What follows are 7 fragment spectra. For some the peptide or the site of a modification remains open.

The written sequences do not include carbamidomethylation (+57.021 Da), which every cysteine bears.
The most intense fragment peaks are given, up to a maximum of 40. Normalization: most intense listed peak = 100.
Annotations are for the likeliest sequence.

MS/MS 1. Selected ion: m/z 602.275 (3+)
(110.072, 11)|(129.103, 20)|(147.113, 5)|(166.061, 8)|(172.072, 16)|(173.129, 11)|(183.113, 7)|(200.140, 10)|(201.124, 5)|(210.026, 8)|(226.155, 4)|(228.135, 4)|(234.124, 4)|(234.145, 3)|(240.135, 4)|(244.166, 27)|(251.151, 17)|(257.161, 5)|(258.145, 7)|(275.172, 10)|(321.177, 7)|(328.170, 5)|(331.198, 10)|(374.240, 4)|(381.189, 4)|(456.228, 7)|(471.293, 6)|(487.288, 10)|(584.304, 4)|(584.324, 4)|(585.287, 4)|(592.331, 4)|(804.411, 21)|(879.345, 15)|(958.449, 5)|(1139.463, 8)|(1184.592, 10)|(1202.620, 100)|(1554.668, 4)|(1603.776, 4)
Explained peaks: y1 +K = 147.113, y9 = 1139.463, y13 = 1554.668, b2 +IH = 251.151, y1-H2O = 129.103, Imm-H = 110.072
Shortlist:
1. IHTGEKPFECNQCGK: toss-up
Measured neutral mass: 1803.803 Da

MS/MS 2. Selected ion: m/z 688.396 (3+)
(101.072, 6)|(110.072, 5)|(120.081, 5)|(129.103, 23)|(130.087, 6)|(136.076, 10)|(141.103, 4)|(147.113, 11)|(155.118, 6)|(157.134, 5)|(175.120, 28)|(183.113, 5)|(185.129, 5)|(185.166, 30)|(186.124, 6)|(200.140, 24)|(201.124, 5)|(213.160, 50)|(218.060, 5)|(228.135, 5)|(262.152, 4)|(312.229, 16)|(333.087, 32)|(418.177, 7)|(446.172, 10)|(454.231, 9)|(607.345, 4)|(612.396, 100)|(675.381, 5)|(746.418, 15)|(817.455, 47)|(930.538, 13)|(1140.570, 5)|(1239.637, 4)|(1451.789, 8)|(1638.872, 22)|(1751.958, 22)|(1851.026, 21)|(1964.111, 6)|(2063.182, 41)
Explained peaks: y1 +R = 175.120, y5 = 612.396, y15 = 1638.872, y16 +I = 1751.958, y17 +V = 1851.026, y18 +L = 1964.111, b2 +VL = 213.160, b3 +V = 312.229, b14 = 1451.789, a2 = 185.166, precursor = 2063.182, internal-AL-CO = 157.134, internal-SL-H2O = 183.113, internal-AL = 185.129, internal-SL = 201.124
Shortlist:
1. VLVIGATNRPDSLDPALRR: very likely
Monoisotopic mass: 2062.1647 Da
Species: Mus musculus
Measured neutral mass: 2062.166 Da

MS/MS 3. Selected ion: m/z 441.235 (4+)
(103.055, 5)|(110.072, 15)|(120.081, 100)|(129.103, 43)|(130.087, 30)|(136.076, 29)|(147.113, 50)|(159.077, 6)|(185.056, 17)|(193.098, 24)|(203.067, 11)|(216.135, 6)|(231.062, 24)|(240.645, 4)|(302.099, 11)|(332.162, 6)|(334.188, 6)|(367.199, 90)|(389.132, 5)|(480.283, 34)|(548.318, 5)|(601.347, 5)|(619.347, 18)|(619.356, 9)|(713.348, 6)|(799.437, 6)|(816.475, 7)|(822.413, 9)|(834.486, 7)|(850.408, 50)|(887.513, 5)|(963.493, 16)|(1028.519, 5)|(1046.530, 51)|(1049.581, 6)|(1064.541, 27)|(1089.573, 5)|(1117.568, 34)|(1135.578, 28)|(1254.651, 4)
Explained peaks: y1 +K = 147.113, y3 +GY = 367.199, y4 +L = 480.283, y4++ = 240.645, y7 +TAF = 799.437, y9 +HL = 1049.581, b2 +DD = 231.062, b3 +A = 302.099, b4 +S = 389.132, b7 +KPV = 713.348, b8 +H = 850.408, b9 +L = 963.493, b10 +T = 1064.541, b11 +A = 1135.578, y1-H2O = 129.103, y1-NH3 = 130.087, b10-H2O = 1046.530, b11-H2O = 1117.568, a2 = 203.067, a8 = 822.413, internal-AS = 159.077, internal-SK = 216.135, internal-PVH = 334.188, internal-PVHLT = 548.318, internal-PVHLTA = 619.356, Imm-H = 110.072, Imm-F = 120.081, Imm-Y = 136.076
Shortlist:
1. DDASKPVHLTAFLGYK: near certain
Monoisotopic mass: 1760.9097 Da
Species: Mus musculus
Measured neutral mass: 1760.911 Da

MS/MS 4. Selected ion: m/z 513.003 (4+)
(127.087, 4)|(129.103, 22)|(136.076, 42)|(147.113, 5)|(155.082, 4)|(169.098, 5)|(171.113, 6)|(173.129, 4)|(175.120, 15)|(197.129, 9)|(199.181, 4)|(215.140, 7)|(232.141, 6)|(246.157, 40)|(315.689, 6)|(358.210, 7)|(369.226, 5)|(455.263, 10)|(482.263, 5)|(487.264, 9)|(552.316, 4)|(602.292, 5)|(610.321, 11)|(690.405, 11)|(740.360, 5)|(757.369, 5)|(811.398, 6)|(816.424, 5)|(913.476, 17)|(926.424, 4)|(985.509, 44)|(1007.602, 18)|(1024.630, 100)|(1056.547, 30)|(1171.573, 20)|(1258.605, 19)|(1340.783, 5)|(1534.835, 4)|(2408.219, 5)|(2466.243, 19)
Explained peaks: y1 +R = 175.120, y2 +A = 246.157, y5++ +IRD = 315.689, y8 +PEE = 985.509, y9 +A = 1056.547, y10 +D = 1171.573, y11 +S = 1258.605, b4-H2O = 482.263, b5-H2O = 610.321, a2 = 215.140, internal-AP = 169.098, internal-PEEIRD = 740.360, Imm-Y = 136.076
Shortlist:
1. ELKEQYSDAPEEIRDAR: very likely
Monoisotopic mass: 2047.9811 Da
Species: Mus musculus
Measured neutral mass: 2047.983 Da

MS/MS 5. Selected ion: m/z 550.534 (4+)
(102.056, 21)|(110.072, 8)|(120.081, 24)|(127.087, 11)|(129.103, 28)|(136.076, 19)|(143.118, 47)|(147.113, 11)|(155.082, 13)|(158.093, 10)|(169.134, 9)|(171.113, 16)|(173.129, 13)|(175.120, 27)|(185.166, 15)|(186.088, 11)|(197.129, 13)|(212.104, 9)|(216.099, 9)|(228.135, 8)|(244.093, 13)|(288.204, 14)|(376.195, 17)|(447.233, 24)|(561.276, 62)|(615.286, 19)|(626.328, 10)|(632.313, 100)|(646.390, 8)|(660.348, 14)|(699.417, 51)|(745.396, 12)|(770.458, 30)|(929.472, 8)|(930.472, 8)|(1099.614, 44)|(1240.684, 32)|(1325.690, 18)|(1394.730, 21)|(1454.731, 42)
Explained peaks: y1 +R = 175.120, y3 +NS = 376.195, y4 +A = 447.233, y5 +N = 561.276, y6 +A = 632.313, y7 +I = 745.396, b2++ +KK = 129.103, b6 = 770.458, b11 = 1325.690, b12 +E = 1454.731, y1-NH3 = 158.093, y6-NH3 = 615.286, internal-AN = 186.088, internal-PN = 212.104, internal-TN = 216.099, internal-NE = 244.093, Imm-E = 102.056
Shortlist:
1. KKVWLDPNETNEIANANSR: near certain
Monoisotopic mass: 2198.1080 Da
Species: Mus musculus
Measured neutral mass: 2198.107 Da

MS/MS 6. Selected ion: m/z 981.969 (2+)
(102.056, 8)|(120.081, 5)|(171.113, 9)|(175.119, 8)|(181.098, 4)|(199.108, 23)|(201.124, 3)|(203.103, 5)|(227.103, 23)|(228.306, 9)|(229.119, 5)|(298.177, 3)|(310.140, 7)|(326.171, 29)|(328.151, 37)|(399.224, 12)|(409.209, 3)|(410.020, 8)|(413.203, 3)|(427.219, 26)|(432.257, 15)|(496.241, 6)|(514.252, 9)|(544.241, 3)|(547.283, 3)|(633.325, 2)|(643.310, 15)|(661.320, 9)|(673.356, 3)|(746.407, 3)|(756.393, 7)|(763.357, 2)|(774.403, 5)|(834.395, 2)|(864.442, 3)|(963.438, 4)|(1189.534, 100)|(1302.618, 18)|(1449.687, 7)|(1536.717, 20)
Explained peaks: y1 +R = 175.119, y4 +TGV = 432.257, y5 +D = 547.283, y7 +SE = 763.357, y8 +A = 834.395, y9 +E = 963.438, y11 +PE = 1189.534, y12 +L = 1302.618, y13 +F = 1449.687, y14 +S = 1536.717, b2 +TP = 199.108, b3 +E = 328.151, b4 +V = 427.219, b5 +S = 514.252, b6 +F = 661.320, b7 +L = 774.403, b2-H2O = 181.098, b3-H2O = 310.140, b4-H2O = 409.209, b5-H2O = 496.241, b6-H2O = 643.310, b7-H2O = 756.393, a2 = 171.113, a4 = 399.224, a6 = 633.325, a7 = 746.407, internal-EV-CO = 201.124, internal-PE = 227.103, internal-EV = 229.119, internal-PEV = 326.171, internal-PEVS = 413.203, internal-PEVSFL = 673.356, Imm-E = 102.056, Imm-F = 120.081
Shortlist:
1. TPEVSFLPEEASEDTGVR: near certain
Monoisotopic mass: 1961.9218 Da
Species: Mus musculus
Measured neutral mass: 1961.923 Da

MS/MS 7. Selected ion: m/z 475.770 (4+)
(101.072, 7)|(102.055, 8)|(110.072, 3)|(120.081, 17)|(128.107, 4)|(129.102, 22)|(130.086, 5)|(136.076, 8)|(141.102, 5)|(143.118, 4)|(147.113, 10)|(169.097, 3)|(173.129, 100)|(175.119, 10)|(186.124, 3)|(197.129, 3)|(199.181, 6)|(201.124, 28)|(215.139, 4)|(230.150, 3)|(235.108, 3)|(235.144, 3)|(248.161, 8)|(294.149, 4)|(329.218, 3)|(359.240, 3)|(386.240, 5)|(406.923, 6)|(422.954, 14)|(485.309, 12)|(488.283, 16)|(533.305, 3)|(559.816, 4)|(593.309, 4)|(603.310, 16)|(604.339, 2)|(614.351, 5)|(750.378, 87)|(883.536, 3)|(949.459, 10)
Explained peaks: y1 +K = 147.113, y2 +M[+15.9949] = 294.149, y11++ = 559.816, b2 +KT = 230.150, b3 +V = 329.218, b4 +G = 386.240, b5 +V = 485.309, b6 +E = 614.351, y1-H2O = 129.102, y1-NH3 = 130.086, Imm-E = 102.055
Shortlist:
1. KTVGVEPAADGKGVVVVM[+15.9949]K: very likely
Monoisotopic mass: 1899.0499 Da
Species: Mus musculus
Measured neutral mass: 1899.051 Da

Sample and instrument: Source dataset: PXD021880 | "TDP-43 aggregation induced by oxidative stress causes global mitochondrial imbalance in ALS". The sample analysed here came from Mus musculus. Protein digestion was performed with trypsin. The mass spectrometer was Q Exactive HF. Note that fragments of known charge are reported as if singly charged.